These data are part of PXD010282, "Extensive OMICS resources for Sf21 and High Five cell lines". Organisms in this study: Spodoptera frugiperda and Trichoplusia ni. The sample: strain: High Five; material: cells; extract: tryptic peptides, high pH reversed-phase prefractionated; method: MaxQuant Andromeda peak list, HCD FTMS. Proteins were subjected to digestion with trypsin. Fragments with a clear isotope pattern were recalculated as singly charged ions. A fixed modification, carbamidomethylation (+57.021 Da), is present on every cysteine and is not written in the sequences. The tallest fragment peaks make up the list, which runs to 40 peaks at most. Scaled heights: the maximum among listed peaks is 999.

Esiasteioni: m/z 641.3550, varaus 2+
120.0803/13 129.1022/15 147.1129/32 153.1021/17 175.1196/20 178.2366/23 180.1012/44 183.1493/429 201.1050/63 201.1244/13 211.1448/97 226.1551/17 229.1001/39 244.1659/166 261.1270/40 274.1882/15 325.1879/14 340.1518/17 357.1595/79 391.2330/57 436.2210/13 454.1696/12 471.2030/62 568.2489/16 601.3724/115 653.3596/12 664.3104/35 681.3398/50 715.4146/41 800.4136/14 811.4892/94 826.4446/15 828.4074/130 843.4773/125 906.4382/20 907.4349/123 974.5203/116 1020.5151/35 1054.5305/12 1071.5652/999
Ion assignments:
m/z 147.1129: y1 +K
m/z 244.1659: y2 +P
m/z 391.2330: y3 +F
m/z 601.3724: y5 +PI
m/z 715.4146: y6 +N
m/z 843.4773: y7 +Q
m/z 974.5203: y8 +M
m/z 1071.5652: y9 +P
m/z 211.1448: b2 +PI
m/z 681.3398: b6
m/z 129.1022: y1-H2O
m/z 226.1551: y2-H2O
m/z 826.4446: y7-NH3
m/z 1054.5305: y9-NH3
m/z 664.3104: b6-NH3
m/z 183.1493: a2
m/z 201.1050: PM-CO internal
m/z 229.1001: PM internal
m/z 325.1879: NPI internal
m/z 357.1595: PMQ internal
m/z 471.2030: PMQN internal
m/z 120.0803: Imm-F
Best candidate: PIPMQNPIFPK
Conf.: 99%
Matched intensity: 80% | Cleavages seen: 8 of 10 | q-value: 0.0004 | Observed mass: 1280.695 Da | Residues the ladder does not order: P1-I2, P7-I8